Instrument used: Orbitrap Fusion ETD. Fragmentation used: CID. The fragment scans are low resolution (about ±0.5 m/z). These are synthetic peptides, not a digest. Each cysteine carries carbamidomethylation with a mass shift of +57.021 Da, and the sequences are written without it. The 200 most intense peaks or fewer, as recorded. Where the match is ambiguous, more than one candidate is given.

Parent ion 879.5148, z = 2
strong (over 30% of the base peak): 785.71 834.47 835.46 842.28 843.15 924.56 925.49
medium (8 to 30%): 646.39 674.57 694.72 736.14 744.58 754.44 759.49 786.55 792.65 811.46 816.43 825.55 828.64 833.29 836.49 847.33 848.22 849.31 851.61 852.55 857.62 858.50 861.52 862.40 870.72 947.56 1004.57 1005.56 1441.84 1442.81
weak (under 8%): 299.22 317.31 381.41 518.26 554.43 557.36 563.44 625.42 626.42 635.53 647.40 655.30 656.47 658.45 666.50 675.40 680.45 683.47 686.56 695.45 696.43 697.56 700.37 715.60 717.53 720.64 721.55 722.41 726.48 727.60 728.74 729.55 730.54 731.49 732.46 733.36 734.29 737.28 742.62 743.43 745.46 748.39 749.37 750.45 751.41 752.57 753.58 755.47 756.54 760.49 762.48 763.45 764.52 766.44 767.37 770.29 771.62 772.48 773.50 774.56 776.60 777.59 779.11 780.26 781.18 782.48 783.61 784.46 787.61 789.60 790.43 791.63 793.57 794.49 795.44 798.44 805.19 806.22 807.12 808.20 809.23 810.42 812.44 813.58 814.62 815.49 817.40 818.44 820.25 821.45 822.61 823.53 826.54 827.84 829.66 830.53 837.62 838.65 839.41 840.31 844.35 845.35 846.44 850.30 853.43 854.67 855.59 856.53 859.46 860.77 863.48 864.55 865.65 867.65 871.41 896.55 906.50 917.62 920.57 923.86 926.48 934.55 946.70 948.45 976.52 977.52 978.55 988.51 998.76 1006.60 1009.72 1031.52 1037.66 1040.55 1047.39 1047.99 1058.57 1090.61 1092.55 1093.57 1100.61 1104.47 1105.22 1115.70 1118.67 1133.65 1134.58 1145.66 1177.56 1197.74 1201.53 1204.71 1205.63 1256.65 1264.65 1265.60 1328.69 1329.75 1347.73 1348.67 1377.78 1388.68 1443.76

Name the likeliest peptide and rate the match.
VVELLAEGIPAHVIQLG
ID confidence: 99%

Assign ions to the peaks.
554.43 → b5
625.42 → b6
726.48 → a7
754.44 → b7
755.47 → b7 13C
785.71 → b15(2+)
811.46 → b8
812.44 → b8 13C
816.43 → y8-18
834.47 → y8
835.46 → y8 13C
842.28 → b16(2+)
870.72 → precursor-18(2+)
906.50 → b9-18
924.56 → b9
925.49 → b9 13C
947.56 → y9
948.45 → y9 13C
1004.57 → y10
1005.56 → y10 13C
1092.55 → b11
1133.65 → y11
1134.58 → y11 13C
1204.71 → y12
1205.63 → y12 13C
1328.69 → b13
1441.84 → b14
1442.81 → b14 13C

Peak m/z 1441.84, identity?
For m/z 1441.84, the assignment is b14: the first 14 residues (VVELLAEGIPAHVI), charge 1+.

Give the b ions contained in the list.
b5, b6, b7, b8, b9, b11, b13, b14, b15 and b16.

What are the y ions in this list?
y8, y9, y10, y11 and y12.